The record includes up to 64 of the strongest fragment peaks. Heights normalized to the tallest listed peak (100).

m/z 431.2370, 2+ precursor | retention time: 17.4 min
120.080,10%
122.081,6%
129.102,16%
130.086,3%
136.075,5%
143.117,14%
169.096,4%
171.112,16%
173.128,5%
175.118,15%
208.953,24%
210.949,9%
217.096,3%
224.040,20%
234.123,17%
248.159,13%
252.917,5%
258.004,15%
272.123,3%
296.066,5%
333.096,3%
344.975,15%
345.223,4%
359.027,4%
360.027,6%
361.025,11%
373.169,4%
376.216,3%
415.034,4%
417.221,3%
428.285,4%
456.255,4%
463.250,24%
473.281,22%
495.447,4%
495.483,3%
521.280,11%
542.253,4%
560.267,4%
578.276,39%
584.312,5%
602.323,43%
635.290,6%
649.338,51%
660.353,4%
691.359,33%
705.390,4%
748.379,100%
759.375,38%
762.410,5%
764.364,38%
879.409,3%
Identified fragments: [(248.159, "y2 +TK"), (376.216, "y3 +Q"), (463.250, "y4 +S"), (578.276, "y5 +D"), (691.359, "y6 +L"), (748.379, "y7 +G"), (171.112, "b2 +LG"), (129.102, "y1-H2O"), (130.086, "y1-NH3"), (560.267, "y5-H2O"), (143.117, "a2"), (373.169, "GLDS internal")]
Candidate peptides:
  LGLDSQTK 0.99
Modified residues: none
Formula: C36H64N10O14
Theoretical neutral mass: 860.4603 Da
Precursor mass error: -1.0 ppm
Explained intensity: 37%
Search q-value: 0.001
From protein: Uncharacterized protein (SS50377_14406, V6LQ39)
Stretches of unproven order: T7-K8
Apparently also in the isolation window: VDGAAQFR [z=2] - y1 175.118, b3 272.123, y4 521.280, b6 542.253, y6 649.338, y7 764.364

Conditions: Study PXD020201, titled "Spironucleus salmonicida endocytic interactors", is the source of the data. Species of origin: Spironucleus salmonicida. Protein cleavage by trypsin. The data come from Orbitrap Fusion Lumos.